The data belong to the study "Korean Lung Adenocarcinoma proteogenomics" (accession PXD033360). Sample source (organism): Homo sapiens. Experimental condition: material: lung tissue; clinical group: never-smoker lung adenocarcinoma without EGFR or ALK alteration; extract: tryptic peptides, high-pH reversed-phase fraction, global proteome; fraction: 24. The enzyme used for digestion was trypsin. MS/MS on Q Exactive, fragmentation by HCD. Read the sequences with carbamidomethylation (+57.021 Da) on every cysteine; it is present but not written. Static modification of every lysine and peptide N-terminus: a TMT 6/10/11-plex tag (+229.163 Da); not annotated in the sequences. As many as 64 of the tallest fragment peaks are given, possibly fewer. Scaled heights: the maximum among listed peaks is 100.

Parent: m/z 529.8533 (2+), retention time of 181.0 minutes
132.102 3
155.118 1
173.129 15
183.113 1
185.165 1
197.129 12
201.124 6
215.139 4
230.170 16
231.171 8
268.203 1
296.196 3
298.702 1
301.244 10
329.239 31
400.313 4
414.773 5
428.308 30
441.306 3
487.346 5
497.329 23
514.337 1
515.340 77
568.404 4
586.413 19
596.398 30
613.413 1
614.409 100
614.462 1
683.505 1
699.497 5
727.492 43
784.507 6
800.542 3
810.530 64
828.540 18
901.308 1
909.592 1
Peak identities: {"132.102": "y1", "173.129": "internal TV-CO", "183.113": "internal TV-H2O", "197.129": "internal LT-H2O", "201.124": "internal TV", "215.139": "internal LT", "230.170": "intact tag", "231.171": "y2", "301.244": "a1", "329.239": "b1", "400.313": "a2", "428.308": "b2", "487.346": "a3", "497.329": "b3-H2O", "515.340": "b3", "586.413": "a4", "596.398": "b4-H2O", "614.409": "b4", "699.497": "a5", "727.492": "b5", "800.542": "a6", "810.530": "b6-H2O", "828.540": "b6", "909.592": "b7-H2O"}
Hits:
1) VVSVLTVL - very strong
Formula: C47[13C]4H92N9[15N]O13
Calculated mass: 1057.6950 Da
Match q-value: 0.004